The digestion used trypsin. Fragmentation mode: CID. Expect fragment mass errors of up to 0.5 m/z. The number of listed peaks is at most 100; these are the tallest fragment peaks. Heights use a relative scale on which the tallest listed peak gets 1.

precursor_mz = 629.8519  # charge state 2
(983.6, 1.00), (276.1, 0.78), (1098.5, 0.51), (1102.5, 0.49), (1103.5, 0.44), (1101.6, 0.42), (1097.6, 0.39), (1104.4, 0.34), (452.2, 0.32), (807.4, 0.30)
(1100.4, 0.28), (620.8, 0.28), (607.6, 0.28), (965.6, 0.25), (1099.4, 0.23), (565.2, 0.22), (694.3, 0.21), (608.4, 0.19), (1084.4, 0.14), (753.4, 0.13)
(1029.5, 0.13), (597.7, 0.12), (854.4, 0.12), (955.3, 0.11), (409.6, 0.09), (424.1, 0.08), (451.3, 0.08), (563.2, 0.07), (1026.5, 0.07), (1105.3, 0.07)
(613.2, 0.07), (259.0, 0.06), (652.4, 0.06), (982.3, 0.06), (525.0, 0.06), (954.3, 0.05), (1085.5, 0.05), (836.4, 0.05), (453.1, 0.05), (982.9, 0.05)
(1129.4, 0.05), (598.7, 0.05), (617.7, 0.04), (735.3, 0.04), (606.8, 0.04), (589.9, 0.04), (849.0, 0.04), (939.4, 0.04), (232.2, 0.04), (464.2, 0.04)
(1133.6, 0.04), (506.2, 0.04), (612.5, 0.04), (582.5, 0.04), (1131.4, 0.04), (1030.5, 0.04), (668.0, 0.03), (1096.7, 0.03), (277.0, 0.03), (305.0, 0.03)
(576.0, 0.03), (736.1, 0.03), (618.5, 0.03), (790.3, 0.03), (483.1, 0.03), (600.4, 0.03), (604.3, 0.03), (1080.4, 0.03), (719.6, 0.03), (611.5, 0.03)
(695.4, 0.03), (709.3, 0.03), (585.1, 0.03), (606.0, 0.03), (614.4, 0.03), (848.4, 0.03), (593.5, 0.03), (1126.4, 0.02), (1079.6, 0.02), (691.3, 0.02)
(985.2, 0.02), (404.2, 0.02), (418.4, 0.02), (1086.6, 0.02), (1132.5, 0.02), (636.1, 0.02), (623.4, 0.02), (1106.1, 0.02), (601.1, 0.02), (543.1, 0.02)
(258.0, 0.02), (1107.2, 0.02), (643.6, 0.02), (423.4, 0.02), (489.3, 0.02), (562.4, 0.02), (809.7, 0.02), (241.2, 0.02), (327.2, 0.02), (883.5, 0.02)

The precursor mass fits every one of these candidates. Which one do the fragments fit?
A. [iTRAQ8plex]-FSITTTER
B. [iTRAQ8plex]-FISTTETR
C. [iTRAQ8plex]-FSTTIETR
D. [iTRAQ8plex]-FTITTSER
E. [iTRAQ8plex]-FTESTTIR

[iTRAQ8plex]-FISTTETR, choice B.

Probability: 99%
Peaks accounted for:
276.1  y(2)
424.1  a(1)
452.2  b(1)
453.1  b(1) isotope
506.2  y(4)
565.2  b(2)
620.8  p-H2O^2+
652.4  b(3)
694.3  y(6)
695.4  y(6) isotope
735.3  b(4)-H2O
753.4  b(4)
807.4  y(7)
836.4  b(5)-H2O
854.4  b(5)
965.6  b(6)-H2O
983.6  b(6)